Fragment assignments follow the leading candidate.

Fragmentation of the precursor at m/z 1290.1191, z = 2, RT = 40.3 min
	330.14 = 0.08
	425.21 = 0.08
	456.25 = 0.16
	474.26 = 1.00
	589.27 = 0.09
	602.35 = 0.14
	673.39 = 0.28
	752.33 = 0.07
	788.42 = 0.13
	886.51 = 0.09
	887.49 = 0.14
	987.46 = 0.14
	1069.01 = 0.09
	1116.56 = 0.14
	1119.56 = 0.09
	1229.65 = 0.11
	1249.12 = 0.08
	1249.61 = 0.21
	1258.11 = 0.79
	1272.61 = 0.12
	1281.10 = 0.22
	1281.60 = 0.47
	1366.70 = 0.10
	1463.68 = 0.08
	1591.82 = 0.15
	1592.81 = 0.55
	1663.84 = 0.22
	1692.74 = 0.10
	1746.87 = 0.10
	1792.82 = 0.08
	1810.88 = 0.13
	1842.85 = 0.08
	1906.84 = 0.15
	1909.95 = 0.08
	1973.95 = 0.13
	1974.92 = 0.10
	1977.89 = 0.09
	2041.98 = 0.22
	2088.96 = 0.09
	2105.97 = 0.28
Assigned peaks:
* 330.14 = b4
* 425.21 = b5-H2O
* 456.25 = y4-H2O
* 474.26 = y4
* 589.27 = b6-NH3
* 602.35 = y5
* 673.39 = y6
* 752.33 = b7-NH3
* 788.42 = y7
* 887.49 = y8
* 987.46 = y17(2+)
* 1069.01 = y18(2+)
* 1116.56 = y10
* 1229.65 = y11
* 1258.11 = prec-CH4SO(2+)
* 1281.10 = prec-H2O(2+)
* 1281.60 = prec-NH3(2+)
* 1366.70 = y12
* 1463.68 = b13
* 1592.81 = y14
* 1663.84 = y15
* 1692.74 = b15
* 1746.87 = y16-CH4SO
* 1810.88 = y16
* 1842.85 = b17-CH4SO
* 1906.84 = b17
* 1909.95 = y17-CH4SO
* 1973.95 = y17
* 1977.89 = b18
* 2041.98 = b19-CH4SO
* 2088.96 = b19-NH3
* 2105.97 = b19
Interpretation: NGGTLYYM[+15.9949]APEHLNDVN[+0.9840]AKPTEK
Certainty: high
Formula: C112H171N29O39S
Monoisotopic mass: 2578.2010 Da
Error: +8.8 ppm
Intensity explained: 88%
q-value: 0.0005
From protein: Receptor-interacting serine/threonine-protein kinase 1 (RIPK1, Q13546)
Position in protein: 186-208
Taxon: Homo sapiens
Precursor neutral mass: 2578.224 Da
Order taken from the database: N1-T4, P10-E11, N14-D15, P20-K23

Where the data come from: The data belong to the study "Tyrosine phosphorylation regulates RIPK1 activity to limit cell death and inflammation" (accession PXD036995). Sample source (organism): Homo sapiens. Anti-Flag immunoprecipitation of overexpressed Flag-RIPK1 from HEK293T cells, SDS-PAGE, gel band excision, reduction/alkylation, in-gel trypsin digestion; nanoLC (EASY-nLC 1000, C18, 60 min) on Orbitrap Fusion, data-dependent acquisition. Conditions of this sample: strain: HEK293T; material: cells; genotype: overexpression of Flag-tagged human RIPK1; treatment: anti-Flag pull-down of Flag-RIPK1; extract: anti-Flag immunoprecipitate, in-gel tryptic digest. Protein cleavage by trypsin. Instrument and fragmentation method: Orbitrap Fusion, HCD.